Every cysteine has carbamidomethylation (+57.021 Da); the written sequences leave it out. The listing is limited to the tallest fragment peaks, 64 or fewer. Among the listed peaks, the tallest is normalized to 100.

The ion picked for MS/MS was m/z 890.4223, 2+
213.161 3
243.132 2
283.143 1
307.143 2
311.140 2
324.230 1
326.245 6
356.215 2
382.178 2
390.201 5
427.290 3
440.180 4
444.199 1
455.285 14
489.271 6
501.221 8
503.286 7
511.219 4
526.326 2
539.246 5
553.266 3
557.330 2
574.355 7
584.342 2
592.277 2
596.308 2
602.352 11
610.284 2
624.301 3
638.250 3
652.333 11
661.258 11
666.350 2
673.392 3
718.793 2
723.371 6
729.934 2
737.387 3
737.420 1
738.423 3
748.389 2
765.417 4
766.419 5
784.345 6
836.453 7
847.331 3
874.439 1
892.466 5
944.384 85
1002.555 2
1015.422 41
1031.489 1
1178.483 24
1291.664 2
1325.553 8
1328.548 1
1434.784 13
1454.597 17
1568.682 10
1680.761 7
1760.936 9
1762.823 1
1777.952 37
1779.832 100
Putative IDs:
#1 VLIEFYAPWCGHCK, probability 85%
#2 VLLEFYAPWCGHCK, probability 15%
Leucine and isoleucine cannot be told apart here.
Elemental formula: C83H118N20O20S2 | Theoretical neutral mass: 1778.8273 Da | Neutral mass: 1778.830 Da | Cleavage: one end was not made by the enzyme
Ion assignments, assuming the first: 213.161 is b2, 243.132 is IE internal, 283.143 is FY-CO internal, 307.143 is y2, 311.140 is FY internal, 326.245 is b3, 356.215 is LIE internal, 382.178 is FYA internal, 390.201 is IEF internal, 427.290 is a4, 440.180 is EFY internal, 444.199 is y3, 455.285 is b4, 501.221 is y4, 503.286 is LIEF internal, 511.219 is EFYA internal, 553.266 is IEFY internal, 574.355 is a5, 584.342 is b5-H2O, 602.352 is b5, 638.250 is PWCGH internal, 661.258 is y5, 718.793 is y11-H2O²⁺, 737.420 is a6, 765.417 is b6, 784.345 is y12²⁺, 836.453 is b7, 847.331 is y6, 944.384 is y7, 1015.422 is y8, 1178.483 is y9, 1325.553 is y10, 1454.597 is y11, 1680.761 is y13, 1779.832 is parent

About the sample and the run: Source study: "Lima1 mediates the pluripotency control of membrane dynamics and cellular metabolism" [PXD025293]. The material is from Mus musculus. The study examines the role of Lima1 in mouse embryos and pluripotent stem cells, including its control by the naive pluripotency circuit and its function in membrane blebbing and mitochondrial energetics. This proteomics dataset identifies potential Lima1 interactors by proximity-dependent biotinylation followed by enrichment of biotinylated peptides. The enzyme used for digestion was trypsin. Instrument: timsTOF Pro. Fragment peaks have been charge-reduced to 1+ wherever their charge could be determined.